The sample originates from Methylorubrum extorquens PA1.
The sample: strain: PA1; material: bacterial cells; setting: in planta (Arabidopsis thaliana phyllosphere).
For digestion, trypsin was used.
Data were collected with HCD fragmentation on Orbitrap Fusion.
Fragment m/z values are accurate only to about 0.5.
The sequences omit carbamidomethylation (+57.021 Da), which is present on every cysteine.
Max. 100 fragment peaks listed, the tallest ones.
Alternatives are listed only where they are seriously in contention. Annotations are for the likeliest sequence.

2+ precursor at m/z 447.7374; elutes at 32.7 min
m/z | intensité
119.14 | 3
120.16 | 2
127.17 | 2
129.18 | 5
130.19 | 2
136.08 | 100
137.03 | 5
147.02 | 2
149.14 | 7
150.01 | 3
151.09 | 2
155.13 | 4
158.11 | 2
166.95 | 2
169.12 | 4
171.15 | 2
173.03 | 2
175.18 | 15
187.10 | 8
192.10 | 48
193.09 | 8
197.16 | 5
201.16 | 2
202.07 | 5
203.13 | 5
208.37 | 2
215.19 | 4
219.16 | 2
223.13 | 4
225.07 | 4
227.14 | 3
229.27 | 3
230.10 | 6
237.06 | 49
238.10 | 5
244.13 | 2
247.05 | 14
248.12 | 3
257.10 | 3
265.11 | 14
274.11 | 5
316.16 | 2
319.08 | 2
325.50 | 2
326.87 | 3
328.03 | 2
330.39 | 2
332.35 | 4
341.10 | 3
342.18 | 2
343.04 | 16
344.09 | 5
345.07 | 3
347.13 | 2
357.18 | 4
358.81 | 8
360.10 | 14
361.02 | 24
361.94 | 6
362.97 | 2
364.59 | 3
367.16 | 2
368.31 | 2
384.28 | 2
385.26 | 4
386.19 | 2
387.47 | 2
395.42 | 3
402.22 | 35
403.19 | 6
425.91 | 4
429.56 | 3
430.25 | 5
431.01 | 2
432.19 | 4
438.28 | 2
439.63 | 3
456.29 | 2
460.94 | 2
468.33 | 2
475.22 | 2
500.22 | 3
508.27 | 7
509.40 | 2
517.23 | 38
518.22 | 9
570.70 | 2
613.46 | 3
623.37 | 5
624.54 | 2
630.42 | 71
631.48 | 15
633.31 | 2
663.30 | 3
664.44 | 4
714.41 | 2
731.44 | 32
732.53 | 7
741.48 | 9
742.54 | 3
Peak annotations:
y1-NH3	158.11
y1	175.18
a2	237.06
b2-H2O	247.05
b2	265.11
y2	274.11
b3-H2O	360.10
y3-NH3	385.26
y3	402.22
y3 M+1	403.19
y4-NH3	500.22
y4	517.23
y4 M+1	518.22
y5	630.42
y5 M+1	631.48
y6	731.44
y6 M+1	732.53
Call: YTLDQVR (prob. 0.99)
Molecular formula: C39H63N11O13; Theoretical neutral mass: 893.4607 Da; Explained intensity: 43%; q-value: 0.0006; Neutral mass: 893.460 Da; Residues the ladder does not order: none